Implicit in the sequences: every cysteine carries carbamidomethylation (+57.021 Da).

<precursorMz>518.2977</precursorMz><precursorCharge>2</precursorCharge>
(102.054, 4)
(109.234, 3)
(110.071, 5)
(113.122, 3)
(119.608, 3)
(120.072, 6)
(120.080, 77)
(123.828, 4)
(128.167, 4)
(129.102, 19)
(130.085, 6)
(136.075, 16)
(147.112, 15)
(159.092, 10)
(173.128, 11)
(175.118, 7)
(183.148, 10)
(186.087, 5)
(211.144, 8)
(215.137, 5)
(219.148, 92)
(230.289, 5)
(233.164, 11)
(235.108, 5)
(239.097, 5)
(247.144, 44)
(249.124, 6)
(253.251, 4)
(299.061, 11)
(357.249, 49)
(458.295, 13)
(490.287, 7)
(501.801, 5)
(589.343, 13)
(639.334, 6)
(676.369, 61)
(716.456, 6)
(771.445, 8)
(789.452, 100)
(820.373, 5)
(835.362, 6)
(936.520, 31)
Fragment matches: {"y1 +K": 147.112, "y3 +PL": 357.249, "y4 +T": 458.295, "y6 +SM": 676.369, "y7 +L": 789.452, "y8 +F": 936.520, "b2 +VF": 247.144, "y1-H2O": 129.102, "y1-NH3": 130.085, "y7-H2O": 771.445, "a2": 219.148, "internal PL-CO": 183.148, "internal PL": 211.144, "Imm-F": 120.080}
Matches:
* VFLSMTPLK	99%
Mods: none
Formula: C49H82N10O12S
Calculated monoisotopic mass: 1034.5834 Da
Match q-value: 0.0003
Protein match: Sideroflexin-4 (SFXN4, Q6P4A7)
Position in protein: 121-129
Organism: Homo sapiens

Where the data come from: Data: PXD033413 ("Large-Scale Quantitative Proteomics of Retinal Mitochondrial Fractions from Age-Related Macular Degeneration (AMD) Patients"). Taxon: Homo sapiens. Sample conditions: material: retinal pigment epithelium, organelle-enriched fraction; clinical group: early AMD (Minnesota Grading System stage 2). Proteins were digested with trypsin. The mass spectrometer used for acquisition was Orbitrap Fusion Lumos.